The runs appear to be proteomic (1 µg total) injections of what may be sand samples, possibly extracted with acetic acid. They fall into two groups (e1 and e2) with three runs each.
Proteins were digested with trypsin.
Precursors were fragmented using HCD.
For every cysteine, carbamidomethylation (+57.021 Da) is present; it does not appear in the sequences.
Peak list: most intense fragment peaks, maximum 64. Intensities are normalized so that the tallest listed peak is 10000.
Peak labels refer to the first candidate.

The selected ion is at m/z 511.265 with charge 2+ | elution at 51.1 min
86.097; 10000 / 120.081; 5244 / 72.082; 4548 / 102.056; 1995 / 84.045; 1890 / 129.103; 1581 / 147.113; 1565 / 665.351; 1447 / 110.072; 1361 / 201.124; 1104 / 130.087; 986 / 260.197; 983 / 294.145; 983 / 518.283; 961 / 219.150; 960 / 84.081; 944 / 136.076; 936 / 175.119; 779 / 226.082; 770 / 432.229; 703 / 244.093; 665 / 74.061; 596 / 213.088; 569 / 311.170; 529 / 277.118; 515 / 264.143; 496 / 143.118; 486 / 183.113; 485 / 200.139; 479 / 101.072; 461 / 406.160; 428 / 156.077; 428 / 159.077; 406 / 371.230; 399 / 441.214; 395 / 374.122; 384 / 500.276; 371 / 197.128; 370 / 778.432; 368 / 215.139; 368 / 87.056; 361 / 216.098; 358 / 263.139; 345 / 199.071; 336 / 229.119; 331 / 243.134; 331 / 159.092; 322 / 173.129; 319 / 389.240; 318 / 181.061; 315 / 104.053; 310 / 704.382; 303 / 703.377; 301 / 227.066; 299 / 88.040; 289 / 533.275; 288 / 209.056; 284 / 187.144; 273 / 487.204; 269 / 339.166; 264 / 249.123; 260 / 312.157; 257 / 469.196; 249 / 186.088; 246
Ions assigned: 147.11 -> y(1) +K; 260.20 -> y(2) +L; 389.24 -> y(3) +E; 518.28 -> y(4) +E; 665.35 -> y(5) +F; 778.43 -> y(6) +I; 244.09 -> b(2) +EN; 129.10 -> y(1)-H2O; 130.09 -> y(1)-NH3; 371.23 -> y(3)-H2O; 500.28 -> y(4)-H2O; 226.08 -> b(2)-H2O; 227.07 -> b(2)-NH3; 339.17 -> b(3)-H2O; 102.06 -> a(1); 216.10 -> a(2); 215.14 -> EL-CO internal; 243.13 -> EL internal; 249.12 -> FE-CO internal; 277.12 -> FE internal; 406.16 -> FEE internal; 84.05 -> imm E-H2O; 84.08 -> imm K-NH3; 86.10 -> imm L/I; 87.06 -> imm N; 120.08 -> imm F
Rank 1: ENIFEELK
Probability correct: 99%
Also possible: none close
Modifications: none | Formula: C46H72N10O16 | Monoisotopic mass: 1020.5128 Da | Cleavages seen: 6 of 7 | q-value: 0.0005 | Precursor neutral mass: 1020.515 Da | Order taken from the database: E1-N2